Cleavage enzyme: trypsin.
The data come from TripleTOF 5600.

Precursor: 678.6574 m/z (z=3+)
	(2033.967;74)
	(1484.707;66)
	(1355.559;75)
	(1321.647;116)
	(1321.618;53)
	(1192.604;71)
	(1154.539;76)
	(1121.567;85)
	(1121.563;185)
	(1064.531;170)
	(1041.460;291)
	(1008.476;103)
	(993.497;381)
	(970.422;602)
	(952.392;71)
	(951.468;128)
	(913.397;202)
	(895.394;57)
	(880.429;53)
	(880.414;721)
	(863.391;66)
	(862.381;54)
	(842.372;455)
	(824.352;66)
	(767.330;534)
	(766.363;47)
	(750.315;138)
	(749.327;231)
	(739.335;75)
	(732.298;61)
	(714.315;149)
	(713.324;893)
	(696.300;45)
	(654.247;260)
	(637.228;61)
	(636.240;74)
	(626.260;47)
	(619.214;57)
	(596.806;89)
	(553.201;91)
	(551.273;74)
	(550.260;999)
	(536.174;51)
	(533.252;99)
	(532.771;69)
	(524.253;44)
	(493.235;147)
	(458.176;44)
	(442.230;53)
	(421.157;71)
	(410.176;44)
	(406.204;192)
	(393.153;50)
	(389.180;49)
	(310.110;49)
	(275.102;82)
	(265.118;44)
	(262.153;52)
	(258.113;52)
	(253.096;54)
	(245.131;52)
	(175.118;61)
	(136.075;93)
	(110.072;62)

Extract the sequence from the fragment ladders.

The precursor m/z of 678.6574 at charge 3+ translates to a neutral mass of 2032.950 Da.

y-ion ladder, read starting at the C-terminus, from H2O plus a proton (19.018):
y1 175.118: +156.100 = R
y2 262.153: +87.035 = S
y4 406.204: +144.051 = perhaps G + S (order unknown)
y5 493.235: +87.031 = S
y6 550.260: +57.025 = G
y7 713.324: +163.064 = Y
y8 842.372: +129.048 = E
y9 913.397: +71.025 = A
y10 970.422: +57.025 = G
y11 1041.460: +71.038 = A
y12 1154.539: +113.079 = L/I
Gap between the last y ion and the whole peptide (MH+): 879.42 = a gap of unknown composition

For the b series, read from the N-terminus and start from a proton (1.007):
b? 553.201: +552.194 = a gap of unknown composition
b? 654.247: +101.046 = T
b? 767.330: +113.083 = L/I
b? 880.414: +113.084 = L/I
b? 993.497: +113.083 = L/I
b? 1064.531: +71.034 = A
b? 1121.563: +57.032 = G
b? 1192.604: +71.041 = A
b? 1321.647: +129.043 = E
b? 1484.707: +163.060 = Y

That gives {552.194}TLLLAGAEYGS{144.051}SR; these steps do not settle the rest. Read L as L or I.

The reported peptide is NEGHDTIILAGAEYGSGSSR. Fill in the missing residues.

552.194 = NEGHD (calculated 552.193)
144.051 = GS (calculated 144.053)
Peptide mass: 2032.945 Da (calculated).

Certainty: firm, 99%
Peaks accounted for: 110.072 imm H, 136.075 imm Y, 175.118 y(1), 262.153 y(2), 389.180 y(4)-NH3, 406.204 y(4), 493.235 y(5), 524.253 b(10)-NH3^2, 532.771 b(10)^2, 536.174 b(5)-NH3, 550.260 y(6), 553.201 b(5), 596.806 b(12)^2, 636.240 b(6)-H2O, 637.228 b(6)-NH3, 654.247 b(6), 696.300 y(7)-NH3, 713.324 y(7), 739.335 a(7), 749.327 b(7)-H2O, 750.315 b(7)-NH3, 767.330 b(7), 824.352 y(8)-H2O, 842.372 y(8), 863.391 b(8)-NH3, 880.414 b(8), 895.394 y(9)-H2O, 913.397 y(9), 951.468 y(19)-H2O^2, 970.422 y(10), 993.497 b(9), 1041.460 y(11), 1064.531 b(10), 1121.563 b(11), 1154.539 y(12), 1192.604 b(12), 1321.647 b(13), 1484.707 b(14)